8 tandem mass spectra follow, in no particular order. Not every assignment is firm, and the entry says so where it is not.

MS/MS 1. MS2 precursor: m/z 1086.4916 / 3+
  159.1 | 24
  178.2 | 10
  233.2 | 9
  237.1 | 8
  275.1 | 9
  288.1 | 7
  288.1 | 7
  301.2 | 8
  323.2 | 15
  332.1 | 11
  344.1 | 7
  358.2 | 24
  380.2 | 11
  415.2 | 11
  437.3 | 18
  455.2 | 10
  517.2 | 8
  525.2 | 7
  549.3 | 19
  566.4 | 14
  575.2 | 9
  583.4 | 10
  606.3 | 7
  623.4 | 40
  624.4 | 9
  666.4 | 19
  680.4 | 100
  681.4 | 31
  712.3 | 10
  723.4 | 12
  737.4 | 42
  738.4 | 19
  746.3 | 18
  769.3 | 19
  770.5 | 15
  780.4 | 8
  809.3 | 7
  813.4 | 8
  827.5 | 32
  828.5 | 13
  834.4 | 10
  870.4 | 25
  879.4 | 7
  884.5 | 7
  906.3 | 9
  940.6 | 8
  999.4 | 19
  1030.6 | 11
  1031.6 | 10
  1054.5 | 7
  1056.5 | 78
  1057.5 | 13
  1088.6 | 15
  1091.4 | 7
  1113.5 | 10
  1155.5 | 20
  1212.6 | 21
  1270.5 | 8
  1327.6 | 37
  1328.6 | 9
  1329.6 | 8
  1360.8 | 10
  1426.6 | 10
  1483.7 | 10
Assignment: not identified

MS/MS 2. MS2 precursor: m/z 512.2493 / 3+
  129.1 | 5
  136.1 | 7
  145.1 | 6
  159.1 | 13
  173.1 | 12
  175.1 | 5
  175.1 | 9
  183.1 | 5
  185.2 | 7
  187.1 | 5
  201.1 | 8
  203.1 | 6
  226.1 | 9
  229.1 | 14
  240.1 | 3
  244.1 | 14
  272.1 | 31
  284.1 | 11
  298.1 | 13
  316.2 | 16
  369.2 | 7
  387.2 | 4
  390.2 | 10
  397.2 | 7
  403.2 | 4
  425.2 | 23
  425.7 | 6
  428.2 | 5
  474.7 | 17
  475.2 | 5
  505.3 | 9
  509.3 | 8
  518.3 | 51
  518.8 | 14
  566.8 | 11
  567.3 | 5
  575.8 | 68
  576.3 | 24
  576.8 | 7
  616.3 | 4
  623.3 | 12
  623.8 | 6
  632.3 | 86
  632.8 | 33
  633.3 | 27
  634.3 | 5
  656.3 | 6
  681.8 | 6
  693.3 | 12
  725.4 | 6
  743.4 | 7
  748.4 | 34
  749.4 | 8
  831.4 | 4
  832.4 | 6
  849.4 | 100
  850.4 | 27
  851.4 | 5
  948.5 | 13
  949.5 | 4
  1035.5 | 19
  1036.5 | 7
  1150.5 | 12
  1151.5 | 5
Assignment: unassigned

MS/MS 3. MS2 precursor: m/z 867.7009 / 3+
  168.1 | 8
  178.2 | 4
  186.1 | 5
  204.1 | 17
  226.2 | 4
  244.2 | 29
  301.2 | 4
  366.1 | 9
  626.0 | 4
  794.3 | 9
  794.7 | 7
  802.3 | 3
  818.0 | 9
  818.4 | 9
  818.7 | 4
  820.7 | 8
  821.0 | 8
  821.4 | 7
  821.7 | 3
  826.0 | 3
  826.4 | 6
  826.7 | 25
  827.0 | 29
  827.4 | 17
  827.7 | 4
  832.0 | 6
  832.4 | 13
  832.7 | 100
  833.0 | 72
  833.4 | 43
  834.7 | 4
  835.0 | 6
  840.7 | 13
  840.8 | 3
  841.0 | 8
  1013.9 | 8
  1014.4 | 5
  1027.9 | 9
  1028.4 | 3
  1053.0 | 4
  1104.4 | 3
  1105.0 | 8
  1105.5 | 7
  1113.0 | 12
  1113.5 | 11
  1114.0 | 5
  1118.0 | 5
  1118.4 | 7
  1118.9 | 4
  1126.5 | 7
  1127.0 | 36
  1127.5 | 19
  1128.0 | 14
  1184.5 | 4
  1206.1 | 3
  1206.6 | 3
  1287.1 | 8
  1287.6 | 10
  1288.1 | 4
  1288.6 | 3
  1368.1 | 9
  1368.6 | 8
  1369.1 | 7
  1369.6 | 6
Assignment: unknown

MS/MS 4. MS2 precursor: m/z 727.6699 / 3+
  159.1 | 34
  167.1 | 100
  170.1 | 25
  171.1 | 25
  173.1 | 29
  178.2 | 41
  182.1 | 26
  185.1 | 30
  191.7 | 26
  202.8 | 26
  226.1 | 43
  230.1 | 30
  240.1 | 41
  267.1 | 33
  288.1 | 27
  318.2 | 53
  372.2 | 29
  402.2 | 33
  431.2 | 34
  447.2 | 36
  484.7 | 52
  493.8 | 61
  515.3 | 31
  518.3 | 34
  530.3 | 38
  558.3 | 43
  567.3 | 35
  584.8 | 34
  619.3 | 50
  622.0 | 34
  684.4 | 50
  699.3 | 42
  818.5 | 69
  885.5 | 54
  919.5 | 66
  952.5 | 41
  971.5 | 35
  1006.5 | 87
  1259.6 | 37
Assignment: unknown

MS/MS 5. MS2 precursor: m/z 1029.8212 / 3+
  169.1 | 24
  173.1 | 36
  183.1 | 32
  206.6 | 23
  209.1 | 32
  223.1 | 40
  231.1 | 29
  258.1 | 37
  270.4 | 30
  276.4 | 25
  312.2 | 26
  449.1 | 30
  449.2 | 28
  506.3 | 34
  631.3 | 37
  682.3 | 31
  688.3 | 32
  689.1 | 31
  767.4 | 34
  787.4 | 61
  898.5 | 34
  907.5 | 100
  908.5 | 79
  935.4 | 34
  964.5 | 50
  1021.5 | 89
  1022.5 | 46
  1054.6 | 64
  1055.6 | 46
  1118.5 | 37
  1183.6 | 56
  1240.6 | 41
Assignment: unknown

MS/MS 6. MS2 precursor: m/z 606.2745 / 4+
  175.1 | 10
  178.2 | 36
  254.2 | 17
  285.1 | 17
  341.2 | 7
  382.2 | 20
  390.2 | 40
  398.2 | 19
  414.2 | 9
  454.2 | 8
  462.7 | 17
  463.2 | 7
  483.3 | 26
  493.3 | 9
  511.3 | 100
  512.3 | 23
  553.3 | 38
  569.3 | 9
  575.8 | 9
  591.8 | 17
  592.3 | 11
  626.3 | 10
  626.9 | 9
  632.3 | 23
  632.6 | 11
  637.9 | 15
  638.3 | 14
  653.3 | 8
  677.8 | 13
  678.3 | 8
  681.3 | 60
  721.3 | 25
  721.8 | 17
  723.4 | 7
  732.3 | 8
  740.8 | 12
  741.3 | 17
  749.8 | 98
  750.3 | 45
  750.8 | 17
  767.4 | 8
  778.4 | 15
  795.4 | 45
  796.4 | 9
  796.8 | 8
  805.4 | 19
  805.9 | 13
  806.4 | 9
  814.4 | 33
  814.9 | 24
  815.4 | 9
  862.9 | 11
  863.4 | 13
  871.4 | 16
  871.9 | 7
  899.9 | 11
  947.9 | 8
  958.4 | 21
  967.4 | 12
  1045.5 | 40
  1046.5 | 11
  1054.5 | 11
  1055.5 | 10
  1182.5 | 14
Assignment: unidentified

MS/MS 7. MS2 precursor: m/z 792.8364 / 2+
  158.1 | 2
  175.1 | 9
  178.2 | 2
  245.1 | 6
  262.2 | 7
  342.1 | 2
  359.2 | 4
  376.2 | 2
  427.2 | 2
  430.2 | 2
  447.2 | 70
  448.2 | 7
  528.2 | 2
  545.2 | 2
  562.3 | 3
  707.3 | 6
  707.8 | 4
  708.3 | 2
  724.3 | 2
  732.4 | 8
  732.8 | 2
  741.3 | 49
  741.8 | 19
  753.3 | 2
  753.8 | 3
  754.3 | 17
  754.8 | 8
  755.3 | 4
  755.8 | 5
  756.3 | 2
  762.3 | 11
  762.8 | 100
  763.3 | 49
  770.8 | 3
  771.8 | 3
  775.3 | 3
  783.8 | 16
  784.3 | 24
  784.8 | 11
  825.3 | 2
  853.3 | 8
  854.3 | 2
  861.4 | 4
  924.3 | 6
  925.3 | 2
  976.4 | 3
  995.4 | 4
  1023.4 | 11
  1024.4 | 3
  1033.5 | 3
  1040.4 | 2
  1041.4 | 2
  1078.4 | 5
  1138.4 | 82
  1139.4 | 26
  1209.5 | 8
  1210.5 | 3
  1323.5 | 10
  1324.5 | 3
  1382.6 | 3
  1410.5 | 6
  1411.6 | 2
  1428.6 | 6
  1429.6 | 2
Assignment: N[Deamidated]EMAET[Phospho]SVPEIQR [60%]; or N[Deamidated]EMAETS[Phospho]VPEIQR [35%]
The doubt is over which residue is modified.
Assignments, assuming the first: 1138.4 y9, 447.2 b4, 741.3 y6, 1139.4 y9 iso1, 783.8 precursor-H2O^2, 1023.4 b9-NH3, 1323.5 y11-NH3, 175.1 y1, 1209.5 y10, 448.2 b4 iso1, 245.1 b2, 1410.5 b12, 359.2 b3-NH3, 1382.6 a12, 1324.5 y11-NH3 iso1, 1210.5 y10 iso1, 1024.4 b9-NH3 iso1, 158.1 y1-NH3, 1411.6 b12 iso1, 545.2 y4, 376.2 b3, 430.2 b4-NH3

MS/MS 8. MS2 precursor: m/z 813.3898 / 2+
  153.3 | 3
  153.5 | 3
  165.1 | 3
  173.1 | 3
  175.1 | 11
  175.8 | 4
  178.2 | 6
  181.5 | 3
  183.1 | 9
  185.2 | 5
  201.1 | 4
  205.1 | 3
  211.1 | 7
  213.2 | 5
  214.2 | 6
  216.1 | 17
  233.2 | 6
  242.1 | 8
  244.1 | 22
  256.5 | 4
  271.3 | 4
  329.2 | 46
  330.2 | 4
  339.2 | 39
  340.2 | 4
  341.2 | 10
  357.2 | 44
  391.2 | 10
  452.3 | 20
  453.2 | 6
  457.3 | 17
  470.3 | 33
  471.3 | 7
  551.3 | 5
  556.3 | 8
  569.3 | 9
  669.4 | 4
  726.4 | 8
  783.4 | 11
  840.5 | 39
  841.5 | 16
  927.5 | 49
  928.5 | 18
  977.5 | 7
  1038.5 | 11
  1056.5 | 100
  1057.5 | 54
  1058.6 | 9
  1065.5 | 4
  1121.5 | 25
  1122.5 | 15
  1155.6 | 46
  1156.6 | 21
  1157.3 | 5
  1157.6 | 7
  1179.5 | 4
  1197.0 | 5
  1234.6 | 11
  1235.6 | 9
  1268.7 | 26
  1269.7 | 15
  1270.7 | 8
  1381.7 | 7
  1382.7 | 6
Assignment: no reliable match

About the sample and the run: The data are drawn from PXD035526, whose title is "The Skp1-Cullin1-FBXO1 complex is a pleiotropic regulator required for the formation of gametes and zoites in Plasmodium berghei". The sample analysed here came from Plasmodium berghei anka. The fragment scans are low resolution (about ±0.5 m/z).